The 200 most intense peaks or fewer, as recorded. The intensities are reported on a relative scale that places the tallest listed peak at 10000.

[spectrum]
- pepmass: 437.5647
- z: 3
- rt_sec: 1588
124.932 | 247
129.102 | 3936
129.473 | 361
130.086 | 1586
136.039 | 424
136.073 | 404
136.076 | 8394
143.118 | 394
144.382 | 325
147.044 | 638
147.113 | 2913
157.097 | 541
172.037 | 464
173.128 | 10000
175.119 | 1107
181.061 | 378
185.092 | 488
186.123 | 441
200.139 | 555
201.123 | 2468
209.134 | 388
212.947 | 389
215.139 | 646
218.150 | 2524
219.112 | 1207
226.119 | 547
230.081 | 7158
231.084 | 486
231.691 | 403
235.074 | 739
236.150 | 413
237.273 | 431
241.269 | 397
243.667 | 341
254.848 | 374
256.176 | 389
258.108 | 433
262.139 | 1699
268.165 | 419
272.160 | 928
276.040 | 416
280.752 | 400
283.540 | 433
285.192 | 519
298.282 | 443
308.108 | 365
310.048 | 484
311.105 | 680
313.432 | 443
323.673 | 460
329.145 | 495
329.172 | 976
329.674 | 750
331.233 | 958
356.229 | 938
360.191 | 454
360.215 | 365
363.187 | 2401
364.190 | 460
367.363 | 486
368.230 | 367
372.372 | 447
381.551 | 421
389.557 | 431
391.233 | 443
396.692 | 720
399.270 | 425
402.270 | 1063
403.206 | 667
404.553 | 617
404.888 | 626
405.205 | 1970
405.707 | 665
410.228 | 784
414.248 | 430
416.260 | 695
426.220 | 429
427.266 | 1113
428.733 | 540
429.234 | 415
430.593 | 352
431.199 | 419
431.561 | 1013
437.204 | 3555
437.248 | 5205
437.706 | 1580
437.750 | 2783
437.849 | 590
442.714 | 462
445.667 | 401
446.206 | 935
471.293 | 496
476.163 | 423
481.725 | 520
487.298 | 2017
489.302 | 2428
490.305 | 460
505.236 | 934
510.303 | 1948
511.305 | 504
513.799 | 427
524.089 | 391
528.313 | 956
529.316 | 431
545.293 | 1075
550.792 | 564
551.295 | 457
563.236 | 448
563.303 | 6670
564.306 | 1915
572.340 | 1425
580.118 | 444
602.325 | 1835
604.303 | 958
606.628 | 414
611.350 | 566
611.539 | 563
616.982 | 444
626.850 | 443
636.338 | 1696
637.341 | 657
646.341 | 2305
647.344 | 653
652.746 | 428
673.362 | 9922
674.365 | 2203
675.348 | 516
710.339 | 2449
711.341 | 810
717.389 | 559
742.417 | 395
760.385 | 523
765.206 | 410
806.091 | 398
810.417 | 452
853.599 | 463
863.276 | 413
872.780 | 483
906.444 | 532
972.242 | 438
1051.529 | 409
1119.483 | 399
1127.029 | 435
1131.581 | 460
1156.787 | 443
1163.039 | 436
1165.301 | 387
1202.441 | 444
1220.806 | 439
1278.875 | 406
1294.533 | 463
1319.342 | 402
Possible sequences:
  KGVAATM(ox)M(ox)SALAK, probability 99%
Modifications: oxidation on M7 and oxidation on M8
Calculated monoisotopic mass: 1309.6734 Da
Backbone bonds with an ion: 11 of 12
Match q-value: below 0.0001
Protein match: ACT domain-containing protein (CHLRE_18g749447v5, A0A2K3CNJ5)
Position in protein: 510-522
Species: Chlamydomonas reinhardtii
Neutral mass: 1309.672 Da
Fragment assignments: y1-H2O (129.10), y1-NH3 (130.09), y1 (147.11), b2 (186.12), y2-H2O (200.14), y2-NH3 (201.12), y2 (218.15), y5-H2O(2+) (236.15), b3-NH3 (268.17), int SAL (272.16), b3 (285.19), b7-H2O(2+) (329.17), b7-H2O(2+) iso1 (329.67), y3 (331.23), b4 (356.23), a5 (399.27), y4 (402.27), b5 (427.27), p-H2O(3+) (431.56), y8(2+) (442.71), b9-H2O(2+) (446.21), y5-H2O (471.29), b10-H2O(2+) (481.73), y5 (489.30), y5 iso1 (490.31), y10-NH3(2+) (505.24), b6-H2O (510.30), b6-H2O iso1 (511.31), b6 (528.31), b6 iso1 (529.32), y6-CH4SO (572.34), b7-CH4SO (611.35), y6 (636.34), y6 iso1 (637.34), b7 (675.35)

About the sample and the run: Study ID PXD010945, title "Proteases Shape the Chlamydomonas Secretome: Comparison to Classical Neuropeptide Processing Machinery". The sample was obtained from Chlamydomonas reinhardtii. Conditions of this sample: material: soluble secretome of mating gametes; extract: SDS-PAGE gel slice, tryptic digest. The digest was prepared with trypsin. Spectrometer: Orbitrap Fusion.